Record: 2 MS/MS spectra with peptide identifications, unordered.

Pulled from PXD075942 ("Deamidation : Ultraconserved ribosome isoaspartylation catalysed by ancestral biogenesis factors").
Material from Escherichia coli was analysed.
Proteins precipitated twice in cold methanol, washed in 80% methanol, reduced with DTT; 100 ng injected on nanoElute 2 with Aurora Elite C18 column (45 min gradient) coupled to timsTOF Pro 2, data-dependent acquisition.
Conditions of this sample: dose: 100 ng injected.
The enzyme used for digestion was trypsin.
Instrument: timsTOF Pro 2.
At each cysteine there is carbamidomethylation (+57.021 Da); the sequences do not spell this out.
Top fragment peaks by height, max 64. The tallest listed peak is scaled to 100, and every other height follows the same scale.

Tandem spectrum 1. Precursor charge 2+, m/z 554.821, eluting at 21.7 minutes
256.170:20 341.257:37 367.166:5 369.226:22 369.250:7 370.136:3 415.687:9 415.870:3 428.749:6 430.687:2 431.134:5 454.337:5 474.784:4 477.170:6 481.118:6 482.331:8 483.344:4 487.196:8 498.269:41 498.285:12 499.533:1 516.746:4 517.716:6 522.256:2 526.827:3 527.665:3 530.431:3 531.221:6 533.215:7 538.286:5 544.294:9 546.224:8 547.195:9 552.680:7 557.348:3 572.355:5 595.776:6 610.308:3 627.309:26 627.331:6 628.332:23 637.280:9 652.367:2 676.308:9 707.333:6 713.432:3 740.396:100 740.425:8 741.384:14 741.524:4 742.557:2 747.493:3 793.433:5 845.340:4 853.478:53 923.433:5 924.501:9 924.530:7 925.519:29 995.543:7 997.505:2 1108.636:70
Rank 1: IAAILEEPPR
Reliability: very strong
Cleavages seen: 7 of 9 | Protein match: ATP-dependent RNA helicase HrpB (hrpB, P37024) | Stretches of unproven order: P8-R10
Assignments:
* 256.170 = b3+
* 341.257 = a4+
* 369.226 = y3+
* 369.250 = b4+
* 454.337 = a5+
* 482.331 = b5+
* 498.269 = y4+
* 498.285 = y9++
* 627.309 = y5+
* 740.396 = y6+
* 740.425 = b7+
* 853.478 = y7+
* 924.501 = y8+
* 995.543 = y9+
* 1108.636 = prec+

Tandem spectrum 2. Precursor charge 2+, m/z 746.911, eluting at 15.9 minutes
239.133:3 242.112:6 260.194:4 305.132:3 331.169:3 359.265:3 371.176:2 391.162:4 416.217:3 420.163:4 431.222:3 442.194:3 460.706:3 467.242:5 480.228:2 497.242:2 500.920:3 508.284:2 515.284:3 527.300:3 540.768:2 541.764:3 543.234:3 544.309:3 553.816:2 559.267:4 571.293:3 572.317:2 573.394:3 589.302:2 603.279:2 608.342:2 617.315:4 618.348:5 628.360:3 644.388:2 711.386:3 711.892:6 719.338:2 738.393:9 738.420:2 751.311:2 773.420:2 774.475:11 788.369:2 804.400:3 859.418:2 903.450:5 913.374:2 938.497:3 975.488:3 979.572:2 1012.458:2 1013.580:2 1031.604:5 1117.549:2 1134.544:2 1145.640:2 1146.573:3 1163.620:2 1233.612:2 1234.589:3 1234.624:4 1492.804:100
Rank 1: ASTAMEKSNTIVLK
Reliability: strong
Cleavages seen: 6 of 13 | Protein match: Large ribosomal subunit protein uL23 (rplW, P0ADZ2) | Stretches of unproven order: S2-M5, E6-K7, S8-N9, T10-I11, L13-K14
Assignments:
* 242.112 = b3-H2O+
* 260.194 = y2+
* 359.265 = y3+
* 391.162 = STAM internal
* 431.222 = KSNT internal
* 460.706 = b9++
* 559.267 = b11-NH3++
* 573.394 = y5+
* 608.342 = y11-H2O++
* 617.315 = b12++
* 711.386 = y13++
* 719.338 = b7+
* 738.393 = prec-NH3++
* 774.475 = y7+
* 788.369 = b8-H2O+
* 1013.580 = y9-H2O+
* 1031.604 = y9+
* 1134.544 = b11+
* 1145.640 = y10-NH3+
* 1233.612 = b12+
* 1492.804 = prec+